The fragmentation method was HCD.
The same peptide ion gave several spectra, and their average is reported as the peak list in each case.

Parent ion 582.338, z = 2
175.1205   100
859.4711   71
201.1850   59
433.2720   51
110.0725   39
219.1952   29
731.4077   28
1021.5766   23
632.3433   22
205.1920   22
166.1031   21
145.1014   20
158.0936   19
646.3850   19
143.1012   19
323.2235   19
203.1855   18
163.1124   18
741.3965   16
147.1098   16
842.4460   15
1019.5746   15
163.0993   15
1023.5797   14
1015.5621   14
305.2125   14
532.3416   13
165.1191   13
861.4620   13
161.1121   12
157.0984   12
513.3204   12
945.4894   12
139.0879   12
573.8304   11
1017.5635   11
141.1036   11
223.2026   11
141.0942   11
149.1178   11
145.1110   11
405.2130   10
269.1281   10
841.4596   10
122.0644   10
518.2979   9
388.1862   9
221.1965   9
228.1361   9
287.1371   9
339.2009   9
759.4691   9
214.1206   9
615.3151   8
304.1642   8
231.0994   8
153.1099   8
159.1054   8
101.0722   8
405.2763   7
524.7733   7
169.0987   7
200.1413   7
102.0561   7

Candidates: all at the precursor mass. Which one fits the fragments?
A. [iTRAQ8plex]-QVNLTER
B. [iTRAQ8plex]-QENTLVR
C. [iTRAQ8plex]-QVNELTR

Best fit: A

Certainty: 99%
Annotated peaks: y1 at 175.1205; b1 at 433.2720; y6 at 731.4077; y5 at 632.3433; y1-NH3 at 158.0936; b3 at 646.3850; cleaved tag at 305.2125; b2 at 532.3416; precursor-NH3++ at 573.8304; y3 at 405.2130; y4 at 518.2979; y3-NH3 at 388.1862; y2-NH3 at 287.1371; b4 at 759.4691; y5-NH3 at 615.3151; y2 at 304.1642; immonium Q at 101.0722; a1 at 405.2763; immonium E at 102.0561